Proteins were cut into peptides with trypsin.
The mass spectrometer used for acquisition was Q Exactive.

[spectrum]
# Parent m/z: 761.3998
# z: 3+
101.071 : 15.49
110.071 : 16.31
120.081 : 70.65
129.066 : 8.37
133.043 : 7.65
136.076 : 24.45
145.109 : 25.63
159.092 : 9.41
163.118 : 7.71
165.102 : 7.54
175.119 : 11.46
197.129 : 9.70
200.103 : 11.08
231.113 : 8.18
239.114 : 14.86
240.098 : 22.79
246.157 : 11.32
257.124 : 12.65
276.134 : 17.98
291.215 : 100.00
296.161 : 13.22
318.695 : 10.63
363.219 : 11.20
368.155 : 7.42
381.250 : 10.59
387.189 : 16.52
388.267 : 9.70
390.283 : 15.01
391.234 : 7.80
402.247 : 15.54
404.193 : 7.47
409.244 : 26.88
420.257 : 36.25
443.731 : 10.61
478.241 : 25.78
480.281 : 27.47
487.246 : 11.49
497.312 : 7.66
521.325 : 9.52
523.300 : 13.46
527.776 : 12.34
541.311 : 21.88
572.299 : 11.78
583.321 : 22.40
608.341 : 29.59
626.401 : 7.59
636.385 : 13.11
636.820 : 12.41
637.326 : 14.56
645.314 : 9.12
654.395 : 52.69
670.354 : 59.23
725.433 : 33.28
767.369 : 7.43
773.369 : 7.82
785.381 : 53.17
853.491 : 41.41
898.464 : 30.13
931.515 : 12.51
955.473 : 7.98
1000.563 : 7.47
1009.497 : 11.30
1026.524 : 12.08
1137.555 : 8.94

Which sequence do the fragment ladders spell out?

The precursor m/z of 761.3998 at charge 3+ translates to a neutral mass of 2281.178 Da.

y series, C-terminal residue first, counted from water plus a proton (19.018):
y1 291.215: +272.197 = K(+144.10)
y2 420.257: +129.042 = E
y3 583.321: +163.064 = Y
y4 670.354: +87.033 = S
y5 785.381: +115.027 = D
y6 898.464: +113.083 = L/I
y7 1026.524: +128.060 = Q
Gap from the last y ion to MH+: 1255.66 = residues left unassigned

b series, reading in from the N-terminus, initial value a proton (1.007):
b1 246.157: +245.150 = T with the terminal +144.10
b? 541.311: +295.154 = residues left unassigned
b? 654.395: +113.084 = L/I
b? 725.433: +71.038 = A
b? 853.491: +128.058 = Q
b? 1000.563: +147.072 = F

Given the precursor mass, the b ion at 1000.563 and the y ion at 1026.524 break bonds that are 256.11 apart: maybe Q + Q

Result: (+144.10)-T[295.154 Da]LAQF[256.11 Da]QLDSYEK(+144.10), incomplete where a mass is shown. Each L may be isoleucine.

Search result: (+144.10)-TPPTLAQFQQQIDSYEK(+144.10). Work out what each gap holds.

PPT weighs 295.153, for the gap of 295.154.
QQ weighs 256.117, for the gap of 256.11.
Peptide mass: 2281.183 Da (calculated).

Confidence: confident
Labelled peaks: 291.22: y1, 420.26: y2, 583.32: y3, 670.35: y4, 785.38: y5, 898.46: y6, 1026.52: y7, 246.16: b1, 541.31: b4, 654.40: b5, 725.43: b6, 853.49: b7, 1000.56: b8, 402.25: y2-H2O, 767.37: y5-H2O, 1009.50: y7-NH3, 1137.56: y8-NH3, 523.30: b4-H2O, 636.39: b5-H2O, 626.40: a5, 200.10: int(AQ), 257.12: int(QQ), 276.13: int(QF), 296.16: int(PPT), 404.19: int(QFQ), 409.24: int(PPTL), 480.28: int(PPTLA), 608.34: int(PPTLAQ), 101.07: Imm-Q, 120.08: Imm-F, 136.08: Imm-Y, 145.11: tag ion